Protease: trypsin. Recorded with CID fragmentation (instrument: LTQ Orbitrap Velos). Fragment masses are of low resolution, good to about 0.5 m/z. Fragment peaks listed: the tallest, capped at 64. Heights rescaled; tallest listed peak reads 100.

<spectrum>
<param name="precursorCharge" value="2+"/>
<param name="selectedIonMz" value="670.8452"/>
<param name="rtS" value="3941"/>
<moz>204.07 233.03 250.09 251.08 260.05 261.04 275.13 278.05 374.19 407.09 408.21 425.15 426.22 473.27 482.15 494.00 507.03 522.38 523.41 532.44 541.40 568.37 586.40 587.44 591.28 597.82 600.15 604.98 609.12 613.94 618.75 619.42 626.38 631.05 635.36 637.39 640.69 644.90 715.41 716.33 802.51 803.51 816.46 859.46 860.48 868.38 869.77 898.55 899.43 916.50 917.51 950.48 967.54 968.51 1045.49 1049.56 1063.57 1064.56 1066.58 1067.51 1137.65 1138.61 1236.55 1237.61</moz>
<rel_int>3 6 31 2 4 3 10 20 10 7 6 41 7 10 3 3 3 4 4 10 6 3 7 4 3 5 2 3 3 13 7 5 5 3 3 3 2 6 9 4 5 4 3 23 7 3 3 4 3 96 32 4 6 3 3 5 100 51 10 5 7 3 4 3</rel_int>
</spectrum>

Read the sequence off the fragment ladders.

Converting the precursor at m/z 670.8452 (2+) to neutral mass gives 1339.676 Da.

Stepping through the y ions from the C-terminus, beginning from water plus a proton (19.018):
y2 204.07: +185.05 = a gap (could be A + N, or G + K/Q, in either order)
y3 275.13: +71.06 = A
y4 374.19: +99.06 = V
y5 473.27: +99.08 = V
y6 586.40: +113.13 = L/I
y7 715.41: +129.01 = E
y8 802.51: +87.10 = S
y9 859.46: +56.95 = G
y10 916.50: +57.04 = G
y11 1063.57: +147.07 = F
Gap between the last y ion and the whole peptide (MH+): 277.11 = a gap (could be N + Y, in either order)

b ladder from the N-terminus, baseline proton = 1.007:
b2 278.05: +277.04 = a gap (could be N + Y, in either order)
b3 425.15: +147.10 = F
b4 482.15: +57.00 = G
b6 626.38: +144.23 = a gap (could be G + S, in either order)
b8 868.38: +242.00 = a gap (could be E + L/I, or K/Q + N, in either order)
b9 967.54: +99.16 = V
b10 1066.58: +99.04 = V
b11 1137.65: +71.07 = A
What is left from the last b ion to MH+ less water: 185.02 = a gap (could be A + N, or G + K/Q, in either order)

Together the steps give (277.04 Da)FGGSELVVA(185.05 Da), with each open stretch written as its mass. L = Leu or Ile.

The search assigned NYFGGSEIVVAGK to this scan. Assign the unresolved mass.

277.04: NY, 277.106 by calculation
185.05: GK, 185.116 by calculation
Total: 1339.677 Da calculated, 1339.676 Da from the precursor.

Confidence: confident
Peaks accounted for:
* 204.07 = y2
* 250.09 = a2
* 260.05 = b2-H2O
* 275.13 = y3
* 278.05 = b2
* 374.19 = y4
* 407.09 = b3-H2O
* 425.15 = b3
* 426.22 = b3 iso1
* 473.27 = y5
* 482.15 = b4
* 532.44 = y11²⁺
* 568.37 = y6-H2O
* 586.40 = y6
* 587.44 = y6 iso1
* 609.12 = b6-NH3
* 613.94 = y12²⁺
* 626.38 = b6
* 715.41 = y7
* 716.33 = y7 iso1
* 802.51 = y8
* 859.46 = y9
* 860.48 = y9 iso1
* 868.38 = b8
* 898.55 = y10-H2O
* 916.50 = y10
* 917.51 = y10 iso1
* 950.48 = b9-NH3
* 967.54 = b9
* 968.51 = b9 iso1
* 1045.49 = y11-H2O
* 1049.56 = b10-NH3
* 1063.57 = y11
* 1064.56 = y11 iso1
* 1066.58 = b10
* 1067.51 = b10 iso1
* 1137.65 = b11
* 1138.61 = b11 iso1